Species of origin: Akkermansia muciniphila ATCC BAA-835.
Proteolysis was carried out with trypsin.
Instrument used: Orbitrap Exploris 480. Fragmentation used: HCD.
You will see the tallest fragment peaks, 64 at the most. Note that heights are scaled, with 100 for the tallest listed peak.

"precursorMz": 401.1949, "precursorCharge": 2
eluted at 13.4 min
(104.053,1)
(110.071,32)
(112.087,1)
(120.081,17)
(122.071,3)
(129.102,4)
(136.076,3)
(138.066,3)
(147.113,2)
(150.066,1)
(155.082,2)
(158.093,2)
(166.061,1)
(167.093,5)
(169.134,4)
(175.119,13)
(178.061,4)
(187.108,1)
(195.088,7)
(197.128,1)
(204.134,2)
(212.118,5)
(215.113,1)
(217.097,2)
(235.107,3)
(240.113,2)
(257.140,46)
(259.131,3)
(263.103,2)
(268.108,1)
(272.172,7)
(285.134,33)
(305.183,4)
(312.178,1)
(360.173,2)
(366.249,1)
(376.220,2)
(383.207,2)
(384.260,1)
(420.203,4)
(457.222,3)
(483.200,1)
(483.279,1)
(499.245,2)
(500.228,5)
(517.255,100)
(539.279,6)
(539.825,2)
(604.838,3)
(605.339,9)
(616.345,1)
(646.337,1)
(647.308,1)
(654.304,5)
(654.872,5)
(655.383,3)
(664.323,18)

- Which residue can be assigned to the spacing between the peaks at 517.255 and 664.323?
  Gap of 147.068 observed, consistent with residue mass 147.068 for phenylalanine (F).

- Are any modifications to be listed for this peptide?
  No, nothing to report.

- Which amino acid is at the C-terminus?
  Arginine, symbol R.

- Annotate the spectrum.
  y1 +R (175.119), y4 +GMG (420.203), y5 +P (517.255), y5^2 (259.131), y6 +F (664.323), b2 +HF (285.134), y1-NH3 (158.093), y2-NH3 (215.113), y5-NH3 (500.228), a2 (257.140), internal-PG (155.082), immonium M (104.053), immonium H (110.071), immonium R-NH3 (112.087), immonium F (120.081)

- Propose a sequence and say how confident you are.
  HFPGMGR
Assignment confidence: 0.99
Also possible: nothing close